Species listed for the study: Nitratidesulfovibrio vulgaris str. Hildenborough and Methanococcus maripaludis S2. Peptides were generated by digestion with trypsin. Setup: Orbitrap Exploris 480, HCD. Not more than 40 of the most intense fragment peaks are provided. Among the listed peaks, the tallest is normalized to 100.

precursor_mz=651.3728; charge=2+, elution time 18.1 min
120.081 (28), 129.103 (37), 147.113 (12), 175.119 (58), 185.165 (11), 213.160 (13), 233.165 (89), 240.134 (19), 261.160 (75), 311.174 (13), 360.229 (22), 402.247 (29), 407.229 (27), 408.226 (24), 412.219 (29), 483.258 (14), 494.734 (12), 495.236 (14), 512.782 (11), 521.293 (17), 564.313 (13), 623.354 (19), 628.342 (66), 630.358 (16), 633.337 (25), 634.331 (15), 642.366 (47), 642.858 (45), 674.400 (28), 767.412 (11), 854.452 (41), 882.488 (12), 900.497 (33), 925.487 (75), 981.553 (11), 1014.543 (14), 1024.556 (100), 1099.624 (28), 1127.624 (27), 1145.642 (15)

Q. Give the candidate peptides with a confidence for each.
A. FIVASRPENLR
Confidence: high

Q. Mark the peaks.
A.
imm. F 120.08
y1 175.12
internal IV-CO 185.17
internal IV 213.16
a2 233.17
b2 261.16
b3 360.23
y3 402.25
y9-NH3++ 512.78
y9++ 521.29
b10++ 564.31
y5 628.34
precursor-H2O++ 642.37
precursor-NH3++ 642.86
b6 674.40
y6-NH3 767.41
y7-NH3 854.45
b8-H2O 882.49
b8 900.50
y8-NH3 925.49
b9 1014.54
y9-NH3 1024.56
a10 1099.62
b10 1127.62